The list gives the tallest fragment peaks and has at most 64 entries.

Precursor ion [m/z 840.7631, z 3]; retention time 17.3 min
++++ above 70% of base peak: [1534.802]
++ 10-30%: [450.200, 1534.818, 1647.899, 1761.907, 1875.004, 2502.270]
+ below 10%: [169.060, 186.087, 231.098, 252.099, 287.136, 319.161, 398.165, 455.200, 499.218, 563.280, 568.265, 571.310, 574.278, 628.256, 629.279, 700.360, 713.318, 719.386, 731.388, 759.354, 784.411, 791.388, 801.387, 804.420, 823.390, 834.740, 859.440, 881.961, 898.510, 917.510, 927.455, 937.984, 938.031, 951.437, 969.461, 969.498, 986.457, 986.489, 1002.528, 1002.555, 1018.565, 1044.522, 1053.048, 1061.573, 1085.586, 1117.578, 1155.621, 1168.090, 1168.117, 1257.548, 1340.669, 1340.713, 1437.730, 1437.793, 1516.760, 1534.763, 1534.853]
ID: GQTETELNLPPGQHTLQLLMGDK
Probability correct: 80%
Competing matches: GQTETEINLPPGQHTLQLLMGDK, probability 15%
Precursor neutral mass: 2519.267 Da
Fragment ions (best match):
y3: 319.161
y4: 450.200
y5: 563.280
y7: 804.420
y8: 917.510
y9: 1018.565
y10: 1155.621
y12: 1340.713
y13: 1437.730
y13++: 719.386
y14: 1534.802
y15: 1647.899
y16: 1761.907
y17: 1875.004
y18++: 1002.528
y19++: 1053.048
y20++: 1117.578
y21++: 1168.090
b2: 186.087
b3: 287.136
b7: 759.354
b9: 986.489
b2-NH3: 169.060
b4-H2O: 398.165
b5-H2O: 499.218
b6-H2O: 628.256
b9-NH3: 969.461
int TE: 231.098

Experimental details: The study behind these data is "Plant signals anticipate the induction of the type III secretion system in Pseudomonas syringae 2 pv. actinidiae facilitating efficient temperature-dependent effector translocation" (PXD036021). Sample organism: Pseudomonas syringae. Recorded for this sample: material: culture supernatant (secretome); medium: hrp-inducing minimal medium (HIM). The proteins were cleaved with trypsin. What were the spectra measured on? TripleTOF 5600.